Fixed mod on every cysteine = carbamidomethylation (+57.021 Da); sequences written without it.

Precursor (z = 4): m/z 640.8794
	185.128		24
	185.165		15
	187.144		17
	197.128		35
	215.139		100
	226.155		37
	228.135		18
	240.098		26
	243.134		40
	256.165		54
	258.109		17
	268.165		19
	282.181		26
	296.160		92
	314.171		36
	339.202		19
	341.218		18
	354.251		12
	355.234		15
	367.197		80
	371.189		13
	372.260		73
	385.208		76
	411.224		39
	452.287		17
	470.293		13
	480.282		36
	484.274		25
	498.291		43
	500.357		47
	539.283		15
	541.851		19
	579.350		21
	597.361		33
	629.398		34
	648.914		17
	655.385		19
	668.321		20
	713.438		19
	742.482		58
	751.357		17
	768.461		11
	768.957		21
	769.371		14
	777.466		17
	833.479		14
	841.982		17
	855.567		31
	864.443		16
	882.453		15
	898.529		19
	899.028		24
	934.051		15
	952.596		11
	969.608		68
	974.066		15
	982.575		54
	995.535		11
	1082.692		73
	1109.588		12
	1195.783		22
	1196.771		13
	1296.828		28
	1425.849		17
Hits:
- EIAAIVPALEQETILNLLEKPKK, 0.99
Mods: none; Monoisotopic mass: 2559.4887 Da; Bond coverage: 19 of 22; Protein's organism: Streptococcus mutans; Observed mass: 2559.488 Da; Residues the ladder does not order: E1-I2, P21-K23
Ions assigned: internal IA = 185.128, internal VP = 197.128, a2 = 215.139, internal KP = 226.155, internal LN = 228.135, internal EQ-H2O = 240.098, b2 = 243.134, internal IAA = 256.165, internal EQ = 258.109, internal VPA = 268.165, internal PAL = 282.181, b3-H2O = 296.160, b3 = 314.171, internal ILN = 341.218, y3-H2O = 354.251, y3-NH3 = 355.234, b4-H2O = 367.197, internal LEQ = 371.189, y3 = 372.260, b4 = 385.208, internal PALE = 411.224, b5-H2O = 480.282, b5 = 498.291, y4 = 500.357, internal PALEQ = 539.283, y9++ = 541.851, b6-H2O = 579.350, b6 = 597.361, y5 = 629.398, y11++ = 648.914, y17+++ = 655.385, internal PALEQE = 668.321, y12++ = 713.438, y6 = 742.482, y13-H2O++ = 768.461, y13-NH3++ = 768.957, y13++ = 777.466, y14-NH3++ = 833.479, y14++ = 841.982, y7 = 855.567, y15++ = 898.529, y15++ isotope = 899.028, y16++ = 934.051, y8 = 969.608, y17-NH3++ = 974.066, y17++ = 982.575, y9 = 1082.692, y10 = 1195.783, y11 = 1296.828

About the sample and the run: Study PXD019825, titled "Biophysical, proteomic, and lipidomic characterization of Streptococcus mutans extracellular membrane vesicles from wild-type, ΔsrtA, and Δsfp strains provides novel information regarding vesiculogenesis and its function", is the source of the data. The biological material was derived from Streptococcus mutans serotype C. Conditions of this sample: material: cytoplasmic membrane; medium: Terleckyj defined medium; genotype: wild type. Enzyme: trypsin. Spectra from Q Exactive HF.